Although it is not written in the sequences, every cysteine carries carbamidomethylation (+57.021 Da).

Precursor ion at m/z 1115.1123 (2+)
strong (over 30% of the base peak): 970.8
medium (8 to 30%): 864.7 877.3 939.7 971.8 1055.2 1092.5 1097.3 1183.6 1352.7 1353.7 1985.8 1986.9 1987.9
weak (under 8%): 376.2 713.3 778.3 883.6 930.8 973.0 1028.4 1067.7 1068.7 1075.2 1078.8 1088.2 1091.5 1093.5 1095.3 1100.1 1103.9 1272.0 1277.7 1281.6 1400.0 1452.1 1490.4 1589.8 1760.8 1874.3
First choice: SSDPDYLVAVDKWLAVLLPK - very high, 99%
PTMs: none; Elemental formula: C105H165N23O30; Precursor mass error: +0.3 ppm; Bond coverage: 9 of 19; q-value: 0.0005; Measured neutral mass: 2228.210 Da
Ion assignments:
y17++ 970.8
y15++ 864.7
y12+ 1352.7
b18+ 1985.8
y8+ 939.7
b18+ iso1 1986.9
b8+ 877.3
y12+ iso1 1353.7
y11+ 1281.6
b7+ 778.3
y9+ 1067.7
b14+ 1589.8

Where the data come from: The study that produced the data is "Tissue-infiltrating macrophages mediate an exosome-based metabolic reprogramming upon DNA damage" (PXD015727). The material is from Mus musculus. Sample conditions: run type: fraction series; material: bone marrow-derived macrophage conditioned medium; medium: serum-free medium; time: 24 hours culture; extract: SDS-PAGE gel slices, in-gel trypsin digest. Digest: trypsin. The instrument used was LTQ Orbitrap. Low-resolution MS/MS; allow 0.5 m/z on fragment masses.